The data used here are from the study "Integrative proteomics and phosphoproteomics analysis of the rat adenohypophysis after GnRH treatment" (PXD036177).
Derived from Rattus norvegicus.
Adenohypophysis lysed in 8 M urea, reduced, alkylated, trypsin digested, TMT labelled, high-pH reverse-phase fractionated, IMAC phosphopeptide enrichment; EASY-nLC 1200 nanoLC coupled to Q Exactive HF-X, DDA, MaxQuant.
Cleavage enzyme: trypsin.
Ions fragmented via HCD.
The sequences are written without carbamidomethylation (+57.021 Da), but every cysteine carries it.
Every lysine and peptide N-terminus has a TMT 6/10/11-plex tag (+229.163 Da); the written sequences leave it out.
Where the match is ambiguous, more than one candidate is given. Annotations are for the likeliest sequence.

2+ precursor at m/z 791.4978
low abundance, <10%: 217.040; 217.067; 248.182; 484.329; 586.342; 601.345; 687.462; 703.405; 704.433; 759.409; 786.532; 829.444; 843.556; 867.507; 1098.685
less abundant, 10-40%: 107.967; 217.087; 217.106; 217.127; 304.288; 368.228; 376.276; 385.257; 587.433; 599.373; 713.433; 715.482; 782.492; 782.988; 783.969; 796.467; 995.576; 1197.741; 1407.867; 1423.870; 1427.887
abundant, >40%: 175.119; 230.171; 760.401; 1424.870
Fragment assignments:
| m/z | ion |
|---|---|
| 175.12 | y(1) |
| 230.17 | cleaved tag |
| 368.23 | y(3)-NH3 |
| 385.26 | y(3) |
| 484.33 | y(4) |
| 587.43 | b(1) |
| 599.37 | b(8) 2+ |
| 704.43 | b(10) 2+ |
| 715.48 | b(2) |
| 782.49 | p-H2O 2+ |
| 782.99 | p-NH3 2+ |
| 786.53 | b(3) |
| 796.47 | y(8) |
| 843.56 | b(4) |
| 867.51 | y(9) |
| 995.58 | y(10) |
| 1098.69 | b(7) |
| 1197.74 | b(8) |
| 1407.87 | b(10) |
Sequence: KQAGPASVPLR
Match probability: 99%
Next best: none in contention
Modifications: only the fixed ones
Elemental formula: C65[13C]8H126N18[15N]2O18
Share of listed intensity explained: 49%
Protein match: Protein disulfide-isomerase A3 (Pdia3, P11598)